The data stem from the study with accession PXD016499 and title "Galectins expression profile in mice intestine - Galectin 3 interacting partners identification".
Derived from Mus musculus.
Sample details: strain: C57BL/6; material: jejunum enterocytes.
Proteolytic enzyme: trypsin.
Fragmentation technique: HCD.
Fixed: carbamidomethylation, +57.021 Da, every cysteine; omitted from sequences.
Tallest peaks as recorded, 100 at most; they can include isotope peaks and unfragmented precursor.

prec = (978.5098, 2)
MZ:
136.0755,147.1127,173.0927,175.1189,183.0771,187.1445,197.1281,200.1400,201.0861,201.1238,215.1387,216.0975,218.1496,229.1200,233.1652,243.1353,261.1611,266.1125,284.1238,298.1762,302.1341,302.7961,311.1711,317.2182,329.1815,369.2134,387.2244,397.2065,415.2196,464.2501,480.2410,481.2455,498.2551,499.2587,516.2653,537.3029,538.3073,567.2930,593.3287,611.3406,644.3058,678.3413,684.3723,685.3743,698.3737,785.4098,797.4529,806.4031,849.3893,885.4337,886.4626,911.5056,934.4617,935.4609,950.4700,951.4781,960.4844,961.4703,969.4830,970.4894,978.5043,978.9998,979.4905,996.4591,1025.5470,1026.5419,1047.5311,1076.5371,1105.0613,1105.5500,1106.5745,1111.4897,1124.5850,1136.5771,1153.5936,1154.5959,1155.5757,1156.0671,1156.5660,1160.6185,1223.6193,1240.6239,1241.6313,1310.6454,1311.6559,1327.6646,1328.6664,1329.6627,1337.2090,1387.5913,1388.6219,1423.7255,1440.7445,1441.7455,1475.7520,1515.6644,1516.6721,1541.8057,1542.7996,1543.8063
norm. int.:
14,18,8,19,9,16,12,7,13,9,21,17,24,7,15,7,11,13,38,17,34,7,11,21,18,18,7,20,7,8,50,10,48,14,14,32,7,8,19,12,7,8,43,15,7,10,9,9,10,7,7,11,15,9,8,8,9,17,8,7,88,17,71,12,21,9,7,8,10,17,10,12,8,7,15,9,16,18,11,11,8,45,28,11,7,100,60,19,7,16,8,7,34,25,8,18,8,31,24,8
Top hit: EATLTISSQNNIFGYVAK (prob. 99%)
Modified residues: none | Elemental formula: C87H138N22O29 | Calculated monoisotopic mass: 1955.0000 Da | Cleavages seen: 15 of 17 | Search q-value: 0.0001 | Species: Mus musculus | Observed mass: 1955.005 Da | Order taken from the database: E1-A2, G14-Y15
Assigned peaks:
- 136.0755: immonium Y
- 147.1127: y1+
- 173.0927: a2+
- 183.0771: b2-H2O+
- 187.1445: internal-TL-CO
- 197.1281: internal-TL-H2O
- 200.1400: y2-H2O+
- 201.0861: b2+
- 201.1238: y2-NH3+
- 215.1387: internal-TL
- 216.0975: internal-SQ
- 218.1496: y2+
- 233.1652: internal-IF-CO
- 261.1611: internal-IF
- 284.1238: b3-H2O+
- 302.1341: b3+
- 317.2182: y3+
- 387.2244: a4+
- 397.2065: b4-H2O+
- 415.2196: b4+
- 481.2455: internal-IFGY
- 498.2551: b5-H2O+
- 499.2587: b5-H2O+ 13C
- 516.2653: b5+
- 537.3029: y5+
- 538.3073: y5+ 13C
- 611.3406: b6-H2O+
- 684.3723: y6+
- 685.3743: y6+ 13C
- 698.3737: b7-H2O+
- 785.4098: b8-H2O+
- 797.4529: y7+
- 911.5056: y8+
- 978.5043: prec++
- 978.9998: prec++ 13C
- 1025.5470: y9+
- 1026.5419: y9+ 13C
- 1136.5771: y10-NH3+
- 1153.5936: y10+
- 1154.5959: y10+ 13C
- 1223.6193: y11-NH3+
- 1240.6239: y11+
- 1241.6313: y11+ 13C
- 1310.6454: y12-NH3+
- 1311.6559: y12-NH3+ 13C
- 1327.6646: y12+
- 1328.6664: y12+ 13C
- 1329.6627: y12+ 13C2
- 1423.7255: y13-NH3+
- 1440.7445: y13+
- 1441.7455: y13+ 13C
- 1541.8057: y14+
- 1542.7996: y14+ 13C
- 1543.8063: y14+ 13C2